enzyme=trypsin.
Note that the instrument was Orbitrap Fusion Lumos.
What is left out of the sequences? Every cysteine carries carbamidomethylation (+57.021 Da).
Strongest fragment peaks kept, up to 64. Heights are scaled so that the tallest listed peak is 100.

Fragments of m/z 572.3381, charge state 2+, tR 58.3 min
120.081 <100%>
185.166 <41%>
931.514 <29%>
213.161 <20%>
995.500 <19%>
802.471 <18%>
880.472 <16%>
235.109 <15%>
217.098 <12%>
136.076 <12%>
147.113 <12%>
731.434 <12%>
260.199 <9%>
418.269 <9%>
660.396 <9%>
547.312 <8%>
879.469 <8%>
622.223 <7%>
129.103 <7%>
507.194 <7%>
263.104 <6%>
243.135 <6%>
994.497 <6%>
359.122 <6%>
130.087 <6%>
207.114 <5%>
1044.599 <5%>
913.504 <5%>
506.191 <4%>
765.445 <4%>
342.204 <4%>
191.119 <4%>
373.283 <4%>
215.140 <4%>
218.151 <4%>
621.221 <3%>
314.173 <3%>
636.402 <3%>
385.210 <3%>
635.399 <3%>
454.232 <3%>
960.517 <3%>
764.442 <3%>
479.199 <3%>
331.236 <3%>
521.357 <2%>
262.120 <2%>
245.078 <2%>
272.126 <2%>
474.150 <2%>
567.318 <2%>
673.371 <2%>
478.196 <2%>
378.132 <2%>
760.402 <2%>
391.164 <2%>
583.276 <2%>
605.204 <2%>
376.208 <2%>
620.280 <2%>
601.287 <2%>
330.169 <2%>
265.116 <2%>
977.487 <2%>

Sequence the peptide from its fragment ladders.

The precursor at m/z 572.3381, charge 2+, has a neutral mass of 1142.662 Da.

y-ion series, C-terminus onward, starting at 19.018 (water plus a proton):
y1 147.113: +128.095 = K
y2 218.151: +71.038 = A
y3 331.236: +113.085 = L/I
y4 418.269: +87.033 = S
y5 547.312: +129.043 = E
y6 660.396: +113.084 = L/I
y7 731.434: +71.038 = A
y8 802.471: +71.037 = A
y9 931.514: +129.043 = E
y10 1044.599: +113.085 = L/I
The gap from the last y ion to the whole peptide (MH+) is 99.07, which corresponds to V

b ladder from the N-terminus, baseline proton = 1.007:
b2 213.161: +212.154 = a gap that could be L/I + V
b3 342.204: +129.043 = E

The peptide matched here is VLEAALESLAK; its mass is calculated as 1142.655 Da. Telling L from I takes more than these masses.

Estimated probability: 0.99
Ion assignments: 129.103 y1-H2O | 130.087 y1-NH3 | 147.113 y1 | 185.166 a2 | 213.161 b2 | 218.151 y2 | 272.126 internal EAA | 314.173 internal LEA | 330.169 internal LES | 331.236 y3 | 342.204 b3 | 385.210 internal LEAA | 418.269 y4 | 547.312 y5 | 660.396 y6 | 731.434 y7 | 802.471 y8 | 913.504 y9-H2O | 931.514 y9 | 1044.599 y10